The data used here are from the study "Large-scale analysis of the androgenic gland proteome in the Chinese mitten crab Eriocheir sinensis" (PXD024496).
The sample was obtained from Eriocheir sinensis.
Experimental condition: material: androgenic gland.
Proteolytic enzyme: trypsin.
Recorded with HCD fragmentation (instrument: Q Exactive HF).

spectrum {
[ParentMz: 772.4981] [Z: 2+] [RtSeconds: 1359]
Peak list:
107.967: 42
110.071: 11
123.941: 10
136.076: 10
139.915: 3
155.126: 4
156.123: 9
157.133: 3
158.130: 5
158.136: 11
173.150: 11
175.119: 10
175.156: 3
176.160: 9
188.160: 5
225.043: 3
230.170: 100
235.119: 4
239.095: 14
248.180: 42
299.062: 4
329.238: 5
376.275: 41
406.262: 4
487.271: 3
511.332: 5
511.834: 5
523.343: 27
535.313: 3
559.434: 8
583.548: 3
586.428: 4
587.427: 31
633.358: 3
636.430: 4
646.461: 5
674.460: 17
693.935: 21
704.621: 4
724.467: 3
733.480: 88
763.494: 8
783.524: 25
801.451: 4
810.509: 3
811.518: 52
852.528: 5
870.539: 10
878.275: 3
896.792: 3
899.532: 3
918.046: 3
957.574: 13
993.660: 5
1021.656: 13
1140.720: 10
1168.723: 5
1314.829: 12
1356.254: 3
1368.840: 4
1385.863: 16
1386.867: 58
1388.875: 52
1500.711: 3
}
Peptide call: [+229.1629]-K[+229.1629]SHPLFK[+229.1629], 99%
Modifications: a TMT 6/10/11-plex tag on the N-terminus, a TMT 6/10/11-plex tag on K1 and a TMT 6/10/11-plex tag on K7
Elemental formula: C65[13C]12H125N14[15N]3O15
Calculated monoisotopic mass: 1542.9855 Da
Mass error: -2.5 ppm
Cleavages seen: 6 of 6
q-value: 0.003
Observed mass: 1542.982 Da
Residues the ladder does not order: none
Fragment annotation: imm. H (110.071) | cleaved tag (230.170) | y(1) (376.275) | b(5) 2+ (511.332) | b(5) 2+ iso1 (511.834) | y(2) (523.343) | a(1) (559.434) | b(1) (587.427) | y(3) (636.430) | a(2) (646.461) | b(2) (674.460) | y(4) (733.480) | parent-H2O 2+ (763.494) | a(3) (783.524) | b(3) (811.518) | y(5) (870.539) | y(6) (957.574) | a(5) (993.660) | b(5) (1021.656) | a(6) (1140.720) | b(6) (1168.723)